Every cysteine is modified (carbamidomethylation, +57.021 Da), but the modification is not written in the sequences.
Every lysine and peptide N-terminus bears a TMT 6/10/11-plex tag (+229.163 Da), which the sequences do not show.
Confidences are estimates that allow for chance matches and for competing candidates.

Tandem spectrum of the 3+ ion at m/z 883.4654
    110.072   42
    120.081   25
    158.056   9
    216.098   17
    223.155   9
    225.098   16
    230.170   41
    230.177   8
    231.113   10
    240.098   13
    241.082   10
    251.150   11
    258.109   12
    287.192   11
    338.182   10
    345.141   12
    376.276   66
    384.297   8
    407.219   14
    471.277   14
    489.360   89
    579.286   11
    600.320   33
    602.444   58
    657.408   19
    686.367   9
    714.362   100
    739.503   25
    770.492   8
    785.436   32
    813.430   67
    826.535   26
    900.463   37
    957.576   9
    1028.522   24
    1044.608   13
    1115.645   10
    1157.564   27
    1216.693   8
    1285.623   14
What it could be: {"GPSENVSQEQFTASMSHLLK": "very high"}
PTMs: only the fixed ones
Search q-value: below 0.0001
From protein: MTOR-associated protein MEAK7 (MEAK7, Q6P9B6)
Protein positions: 81-100
Protein's organism: Homo sapiens
Assignments:
- y1, 376.276
- y2, 489.360
- y3, 602.444
- y4, 739.503
- y5, 826.535
- y6, 957.576
- y7, 1044.608
- y8, 1115.645
- y9, 1216.693
- b1, 287.192
- b3, 471.277
- b4, 600.320
- b5, 714.362
- b6, 813.430
- b7, 900.463
- b8, 1028.522
- b9, 1157.564
- b10, 1285.623
- a5, 686.367
- a6, 785.436
- internal SQ, 216.098
- internal HL-CO, 223.155
- internal SH, 225.098
- internal QE-H2O, 240.098
- internal HL, 251.150
- internal QE, 258.109
- internal SHL, 338.182
- internal SQE, 345.141
- immonium H, 110.072
- immonium F, 120.081
- whole tag, 230.170

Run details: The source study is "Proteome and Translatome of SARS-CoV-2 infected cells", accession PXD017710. Taxon: Homo sapiens. Conditions of this sample: run type: fraction series; material: cells; fraction: 7. Enzymatic digestion was performed using trypsin. Acquired on Q Exactive HF with HCD.